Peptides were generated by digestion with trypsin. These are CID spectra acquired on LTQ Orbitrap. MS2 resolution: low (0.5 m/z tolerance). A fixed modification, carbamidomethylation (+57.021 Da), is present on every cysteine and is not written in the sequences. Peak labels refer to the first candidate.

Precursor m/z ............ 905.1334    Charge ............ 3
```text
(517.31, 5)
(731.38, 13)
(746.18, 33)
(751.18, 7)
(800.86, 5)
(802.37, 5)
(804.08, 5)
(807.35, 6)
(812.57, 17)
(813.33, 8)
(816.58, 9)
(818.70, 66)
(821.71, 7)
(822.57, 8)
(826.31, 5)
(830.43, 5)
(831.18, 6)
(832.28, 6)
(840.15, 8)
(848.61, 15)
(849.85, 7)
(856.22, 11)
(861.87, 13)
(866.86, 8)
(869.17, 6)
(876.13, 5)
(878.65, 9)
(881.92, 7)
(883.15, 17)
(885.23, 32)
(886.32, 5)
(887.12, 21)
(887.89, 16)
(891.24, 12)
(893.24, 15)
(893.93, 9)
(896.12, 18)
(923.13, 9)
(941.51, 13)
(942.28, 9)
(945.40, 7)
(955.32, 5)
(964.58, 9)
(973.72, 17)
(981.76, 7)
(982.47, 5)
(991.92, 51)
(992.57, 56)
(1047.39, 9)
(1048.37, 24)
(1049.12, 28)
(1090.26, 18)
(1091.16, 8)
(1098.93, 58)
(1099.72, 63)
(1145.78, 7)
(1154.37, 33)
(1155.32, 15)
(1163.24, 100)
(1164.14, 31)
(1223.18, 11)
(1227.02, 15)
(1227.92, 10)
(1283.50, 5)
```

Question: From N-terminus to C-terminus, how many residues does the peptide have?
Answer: 24 residues in total.

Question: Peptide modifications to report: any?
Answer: No reportable modification.

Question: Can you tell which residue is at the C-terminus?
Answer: Arginine, R.

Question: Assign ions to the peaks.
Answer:
y(9): 964.58
y(14) 2+: 746.18
y(16) 2+ +YD: 885.23
y(17) 2+ +I: 941.51
y(18) 2+ +T: 991.92
y(19) 2+ +I: 1048.37
y(20) 2+ +T: 1098.93
y(21) 2+ +Q: 1163.24
y(22) 3+ +K: 818.70
b(4): 517.31
b(6) +TI: 731.38
b(8) +TI: 945.40
b(14) 2+: 840.15
y(22) 2+ or b(22) 2+: 1227.02

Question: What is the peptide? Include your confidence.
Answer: MEKQTITIYDVAREANVSMATVSR
Confidence: very strong
Alternatives: none close

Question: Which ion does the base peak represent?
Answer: mz=1163.24; ion=y(21) 2+; description=the last 21 residues (QTITIYDVAREANVSMATVSR), charge 2+

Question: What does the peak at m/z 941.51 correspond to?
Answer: The signal at m/z 941.51 is annotated y(17) 2+: the last 17 residues (IYDVAREANVSMATVSR), charge 2+.

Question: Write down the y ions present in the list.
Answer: y9, y14, y16, y17, y18, y19, y20, y21 and y22.